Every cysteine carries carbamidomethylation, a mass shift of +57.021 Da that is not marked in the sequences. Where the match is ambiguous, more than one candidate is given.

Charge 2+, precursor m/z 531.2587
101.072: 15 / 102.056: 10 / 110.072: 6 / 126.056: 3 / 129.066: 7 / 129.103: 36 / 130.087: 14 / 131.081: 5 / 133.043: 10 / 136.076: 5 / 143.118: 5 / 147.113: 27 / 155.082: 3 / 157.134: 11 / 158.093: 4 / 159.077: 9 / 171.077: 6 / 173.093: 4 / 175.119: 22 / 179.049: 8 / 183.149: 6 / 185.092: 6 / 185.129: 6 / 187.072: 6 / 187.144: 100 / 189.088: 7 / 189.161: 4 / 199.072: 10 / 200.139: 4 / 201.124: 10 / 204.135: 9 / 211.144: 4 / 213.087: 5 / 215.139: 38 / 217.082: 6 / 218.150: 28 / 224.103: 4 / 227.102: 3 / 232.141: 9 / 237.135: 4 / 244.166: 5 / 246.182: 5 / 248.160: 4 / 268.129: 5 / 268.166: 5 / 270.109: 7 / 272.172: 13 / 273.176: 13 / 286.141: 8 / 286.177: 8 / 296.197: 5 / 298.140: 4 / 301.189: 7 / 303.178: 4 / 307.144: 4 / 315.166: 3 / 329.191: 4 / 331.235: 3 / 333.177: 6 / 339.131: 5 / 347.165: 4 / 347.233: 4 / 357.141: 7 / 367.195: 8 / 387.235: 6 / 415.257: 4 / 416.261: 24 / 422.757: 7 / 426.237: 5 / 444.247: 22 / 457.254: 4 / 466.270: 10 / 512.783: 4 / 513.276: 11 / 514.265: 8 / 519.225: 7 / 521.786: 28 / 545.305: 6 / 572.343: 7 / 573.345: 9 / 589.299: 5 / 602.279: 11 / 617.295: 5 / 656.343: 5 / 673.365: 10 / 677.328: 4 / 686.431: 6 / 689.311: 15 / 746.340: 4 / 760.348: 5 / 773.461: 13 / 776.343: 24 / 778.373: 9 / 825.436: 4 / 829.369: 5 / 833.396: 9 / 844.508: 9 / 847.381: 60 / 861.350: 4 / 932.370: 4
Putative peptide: TLASSGPDEGK (confidence 0.99)
Mods: none
Calculated monoisotopic mass: 1060.5037 Da
Backbone bonds with an ion: 7 of 10
Protein match: Serine/threonine-protein kinase 10 (STK10, F1NBT0)
Measured neutral mass: 1060.503 Da
Peaks accounted for: 102.056: Imm-E | 129.103: y1-H2O | 130.087: y1-NH3 | 147.113: y1 | 187.144: a2 | 204.135: y2 | 215.139: b2 | 268.166: b3-H2O | 270.109: int GPD | 286.177: b3 | 315.166: y3-H2O | 333.177: y3 | 357.141: int SGPD | 602.279: y6 | 689.311: y7 | 776.343: y8 | 829.369: y9-H2O | 847.381: y9

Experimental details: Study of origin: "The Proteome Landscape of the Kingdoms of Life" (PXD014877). Experimental condition: organism: Gallus gallus; fraction: high-pH fraction 7. Proteins were subjected to digestion with trypsin. Recorded with HCD fragmentation (instrument: Q Exactive).